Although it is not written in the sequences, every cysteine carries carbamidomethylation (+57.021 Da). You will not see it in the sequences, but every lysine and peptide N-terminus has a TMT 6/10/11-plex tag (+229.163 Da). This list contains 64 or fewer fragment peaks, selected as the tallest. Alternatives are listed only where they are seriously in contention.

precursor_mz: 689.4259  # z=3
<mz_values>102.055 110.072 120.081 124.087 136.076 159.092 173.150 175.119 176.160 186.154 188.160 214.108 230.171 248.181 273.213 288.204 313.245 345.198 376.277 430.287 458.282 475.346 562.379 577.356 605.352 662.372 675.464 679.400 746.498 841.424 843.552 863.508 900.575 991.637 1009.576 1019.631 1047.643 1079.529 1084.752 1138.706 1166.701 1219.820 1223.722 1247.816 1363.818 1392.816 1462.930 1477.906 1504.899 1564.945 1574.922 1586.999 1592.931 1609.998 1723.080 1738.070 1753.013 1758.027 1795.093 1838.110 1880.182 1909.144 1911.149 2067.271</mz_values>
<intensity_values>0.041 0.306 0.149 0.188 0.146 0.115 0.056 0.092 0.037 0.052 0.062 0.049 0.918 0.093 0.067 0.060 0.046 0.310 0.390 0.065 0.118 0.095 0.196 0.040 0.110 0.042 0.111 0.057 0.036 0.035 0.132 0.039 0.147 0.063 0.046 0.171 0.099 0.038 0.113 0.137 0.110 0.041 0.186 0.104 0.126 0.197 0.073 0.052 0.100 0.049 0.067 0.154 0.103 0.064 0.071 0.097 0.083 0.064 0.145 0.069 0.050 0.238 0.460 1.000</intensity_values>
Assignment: DLFGKFGPALSVK
ID confidence: 99%
Modified residues: only the fixed ones
Molecular formula: C90[13C]12H163N18[15N]3O23
Calculated monoisotopic mass: 2065.2544 Da
Mass error: +0.7 ppm
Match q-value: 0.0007
Order not shown by the fragments: none
Explained peaks:
* 376.277 = y1
* 475.346 = y2
* 562.379 = y3
* 675.464 = y4
* 746.498 = y5
* 843.552 = y6
* 900.575 = y7
* 1047.643 = y8
* 345.198 = b1
* 458.282 = b2
* 605.352 = b3
* 662.372 = b4
* 1019.631 = b5
* 1166.701 = b6
* 1223.722 = b7
* 1504.899 = b10
* 430.287 = a2
* 577.356 = a3
* 991.637 = a5
* 1138.706 = a6
* 120.081 = immonium F
* 230.171 = intact tag

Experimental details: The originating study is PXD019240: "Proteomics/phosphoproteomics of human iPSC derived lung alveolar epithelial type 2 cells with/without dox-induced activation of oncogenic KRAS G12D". Sample origin: Homo sapiens. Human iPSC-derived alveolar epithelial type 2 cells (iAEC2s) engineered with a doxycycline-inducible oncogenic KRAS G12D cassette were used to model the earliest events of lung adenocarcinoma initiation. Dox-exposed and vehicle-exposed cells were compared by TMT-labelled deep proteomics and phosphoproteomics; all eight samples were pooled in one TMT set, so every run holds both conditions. The sample: strain: iPSC line with NKX2-1 GFP and SFTPC tdTomato reporters; material: iPSC-derived alveolar epithelial type 2 cells; genotype: doxycycline-inducible KRAS G12D in AAVS1; extract: whole proteome; tmt mix: doxycycline vs vehicle. Digestion: trypsin. Instrument = Q Exactive HF-X. Fragments with a clear isotope pattern were recalculated as singly charged ions.